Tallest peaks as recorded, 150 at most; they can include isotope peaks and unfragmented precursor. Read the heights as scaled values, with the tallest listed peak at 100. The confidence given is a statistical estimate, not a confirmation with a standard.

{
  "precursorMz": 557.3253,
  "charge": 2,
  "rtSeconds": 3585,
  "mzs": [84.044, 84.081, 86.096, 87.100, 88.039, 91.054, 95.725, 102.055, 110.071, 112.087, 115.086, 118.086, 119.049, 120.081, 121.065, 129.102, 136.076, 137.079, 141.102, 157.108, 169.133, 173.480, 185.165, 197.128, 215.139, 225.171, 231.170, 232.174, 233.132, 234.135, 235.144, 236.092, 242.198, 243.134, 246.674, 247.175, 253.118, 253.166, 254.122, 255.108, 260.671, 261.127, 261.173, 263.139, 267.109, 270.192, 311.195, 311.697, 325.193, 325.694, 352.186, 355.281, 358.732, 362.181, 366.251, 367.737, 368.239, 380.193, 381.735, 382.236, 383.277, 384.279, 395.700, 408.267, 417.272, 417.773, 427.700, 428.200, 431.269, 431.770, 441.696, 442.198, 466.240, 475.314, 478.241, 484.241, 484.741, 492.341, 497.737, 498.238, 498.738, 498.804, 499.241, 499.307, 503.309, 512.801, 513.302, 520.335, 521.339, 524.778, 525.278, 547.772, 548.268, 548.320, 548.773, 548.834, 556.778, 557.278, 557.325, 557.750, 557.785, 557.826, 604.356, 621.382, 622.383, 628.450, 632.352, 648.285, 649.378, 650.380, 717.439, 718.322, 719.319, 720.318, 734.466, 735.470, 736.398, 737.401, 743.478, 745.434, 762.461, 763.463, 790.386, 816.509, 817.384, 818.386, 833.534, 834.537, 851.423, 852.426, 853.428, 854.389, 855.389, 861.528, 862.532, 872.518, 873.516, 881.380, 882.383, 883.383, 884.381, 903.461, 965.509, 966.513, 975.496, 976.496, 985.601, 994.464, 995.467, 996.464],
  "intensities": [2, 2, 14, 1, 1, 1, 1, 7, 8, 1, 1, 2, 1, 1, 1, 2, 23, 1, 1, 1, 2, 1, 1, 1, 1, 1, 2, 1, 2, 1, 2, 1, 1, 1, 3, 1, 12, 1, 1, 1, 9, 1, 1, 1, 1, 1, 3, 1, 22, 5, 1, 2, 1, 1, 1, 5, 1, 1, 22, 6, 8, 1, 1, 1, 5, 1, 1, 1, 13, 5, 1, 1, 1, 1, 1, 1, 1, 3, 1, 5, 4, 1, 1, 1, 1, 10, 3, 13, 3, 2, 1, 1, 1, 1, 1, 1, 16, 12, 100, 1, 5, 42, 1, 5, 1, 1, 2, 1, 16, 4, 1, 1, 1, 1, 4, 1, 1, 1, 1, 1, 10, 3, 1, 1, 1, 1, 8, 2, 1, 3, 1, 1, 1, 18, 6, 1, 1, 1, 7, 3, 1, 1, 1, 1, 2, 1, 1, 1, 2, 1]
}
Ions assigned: 557.33 [p²⁺], 557.83 [p²⁺+i], 136.08 [immonium Y], 325.19 [b5²⁺], 381.74 [b6²⁺], 861.53 [b7], 649.38 [b5], 86.10 [immonium L/I], 431.27 [b7²⁺], 520.34 [b4], 253.12 [y2], 762.46 [b6], 512.80 [b8²⁺], 260.67 [b4²⁺], 110.07 [immonium H], 383.28 [b3], 833.53 [a7], 102.06 [immonium E], 382.24 [b6²⁺+i], 862.53 [b7+i], 621.38 [a5], 431.77 [b7²⁺+i], 325.69 [b5²⁺+i], 734.47 [a6], 650.38 [b5+i], 513.30 [b8²⁺+i], 763.46 [b6+i], 492.34 [a4], 521.34 [b4+i], 834.54 [a7+i], 355.28 [a3], 84.04 [immonium E-H2O], 235.14 [internal VY-CO], 632.35 [b5-NH3], 261.17 [b4²⁺+i], 503.31 [b4-NH3], 137.08 [immonium Y+i], 622.38 [a5+i], 735.47 [a6+i], 384.28 [b3+i], 215.14 [internal EL-CO], 263.14 [internal VY], 548.32 [p-H2O²⁺], 112.09 [immonium R-NH3], 270.19 [b2], 87.10 [immonium L/I+i], 254.12 [y2+i], 243.13 [internal EL], 253.17 [b2-NH3], 380.19 [internal LHE], 352.19 [y3], 267.11 [internal HE], 362.18 [internal LHE-H2O], 366.25 [b3-NH3], 745.43 [b6-NH3], 242.20 [a2]
Assignment: RLLHELVYA, high
Mods: none; Formula: C52H84N14O13; Theoretical neutral mass: 1112.6342 Da; Cleavages seen: 7 of 8; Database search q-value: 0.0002; Protein: Trafficking protein particle complex subunit 9 (TRAPPC9, Q96Q05); Precursor neutral mass: 1112.636 Da; Order not fixed by the main ion series: R1-L2
Likely co-fragmented peptide: M(+15.99)LDDRAYLV, 2+, precursor 556.28. Ions: 118.09 [y1], 231.17 [y2], 261.13 [b2], 718.32 [b6], 736.40 [y6], 851.42 [y7], 881.38 [b7], 994.46 [b8]

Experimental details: organism=Homo sapiens. Protease: none. Instrument: Orbitrap Fusion, HCD.